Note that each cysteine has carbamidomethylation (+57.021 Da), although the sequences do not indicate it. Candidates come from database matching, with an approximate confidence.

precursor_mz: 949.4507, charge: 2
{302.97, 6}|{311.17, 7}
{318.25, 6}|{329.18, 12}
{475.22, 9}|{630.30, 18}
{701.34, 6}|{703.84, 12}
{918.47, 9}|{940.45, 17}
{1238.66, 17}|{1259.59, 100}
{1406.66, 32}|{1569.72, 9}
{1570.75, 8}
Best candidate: QSLYFPEDMLEEIQR
Est. probability: 0.90
Molecular formula: C84H128N20O28S; Monoisotopic mass: 1896.8928 Da; Precursor mass error: -3.1 ppm; Matched intensity: 84%; Cleavages seen: 4 of 14; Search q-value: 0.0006; Protein: TIGR04563 family protein (MXAN_4362, Q1D488); Residues: 9-23; Precursor neutral mass: 1896.887 Da; Residues whose order the peaks leave open: Q1-L3, P6-D8, M9-R15
Peak identities: [(1259.59, "y10"), (1406.66, "y11"), (630.30, "y10++"), (940.45, "precursor-H2O++"), (329.18, "b3"), (703.84, "y11++"), (475.22, "b4-NH3"), (918.47, "y7"), (1569.72, "y12"), (311.17, "b3-H2O")]

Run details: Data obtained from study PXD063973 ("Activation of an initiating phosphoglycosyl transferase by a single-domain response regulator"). Source organism: Myxococcus xanthus DK 1622. The sample: strain: DK1622 background; material: cells. Digestion was done with trypsin. Fragment spectra were generated by HCD and measured on Orbitrap Exploris 480.